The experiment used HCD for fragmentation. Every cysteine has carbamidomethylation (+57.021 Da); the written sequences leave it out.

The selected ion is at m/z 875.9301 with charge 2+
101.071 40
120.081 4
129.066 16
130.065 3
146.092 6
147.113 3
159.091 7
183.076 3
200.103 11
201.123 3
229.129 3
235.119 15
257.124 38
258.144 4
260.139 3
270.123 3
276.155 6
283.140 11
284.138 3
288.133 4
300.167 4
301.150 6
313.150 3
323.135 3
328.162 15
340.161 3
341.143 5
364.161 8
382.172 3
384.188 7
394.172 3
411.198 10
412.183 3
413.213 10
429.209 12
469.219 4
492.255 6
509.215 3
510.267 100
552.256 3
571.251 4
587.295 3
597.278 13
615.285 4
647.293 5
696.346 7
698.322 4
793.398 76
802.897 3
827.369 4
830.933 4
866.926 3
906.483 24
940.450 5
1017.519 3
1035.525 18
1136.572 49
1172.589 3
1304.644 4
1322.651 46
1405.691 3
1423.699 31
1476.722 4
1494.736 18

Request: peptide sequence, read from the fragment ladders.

The neutral mass calculated from the precursor m/z 875.9301 and charge 2+ is 1749.846 Da.

The y series goes from the C-terminus, and its starting value is water plus a proton (19.018):
y1 147.113: +128.095 = K
y2 276.155: +129.042 = E
y3 413.213: +137.058 = H
y4 510.267: +97.054 = P
y5 696.346: +186.079 = W
y6 793.398: +97.052 = P
y7 906.483: +113.085 = L/I
y8 1035.525: +129.042 = E
y9 1136.572: +101.047 = T
y10 1322.651: +186.079 = W
y11 1423.699: +101.048 = T
y12 1494.736: +71.037 = A
MH+ exceeds the last y ion by 256.12, corresponding to a gap consistent with Q + Q

b series | from N-terminus | start H+ (1.007):
b 129.066: +128.059 = a gap that fits Q, or A + G (order open)
b 257.124: +128.058 = Q
b 328.162: +71.038 = A
b 429.209: +101.047 = T
b 615.285: +186.076 = W

These steps get as far as [128.059 Da]QATWTELPWPHEK, leaving the gaps open. L is written for L/I.

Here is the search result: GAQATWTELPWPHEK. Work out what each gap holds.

The gap of 128.059 is GA, calculated 128.059.
Total: 1749.847 Da calculated, 1749.846 Da from the precursor.

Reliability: near certain, 99%
Fragment assignments:
101.071	a2
129.066	b2
147.113	y1
159.091	immonium W
200.103	internal AQ
229.129	a3
235.119	internal PH
257.124	b3
258.144	y2-18
260.139	internal TW-28
270.123	internal TW-18
276.155	y2
283.140	internal QAT-18
284.138	internal PW
288.133	internal TW
300.167	a4
301.150	internal QAT
328.162	b4
364.161	internal PHE
411.198	b5-18
412.183	b5-17
413.213	y3
429.209	b5
492.255	y4-18
510.267	y4
587.295	a6
597.278	b6-18
615.285	b6
647.293	internal PWPHE
696.346	y5
698.322	b7-18
793.398	y6
802.897	y13-18^2+
827.369	b8-18
866.926	p-18^2+
906.483	y7
940.450	b9-18
1017.519	y8-18
1035.525	y8
1136.572	y9
1304.644	y10-18
1322.651	y10
1405.691	y11-18
1423.699	y11
1476.722	y12-18
1494.736	y12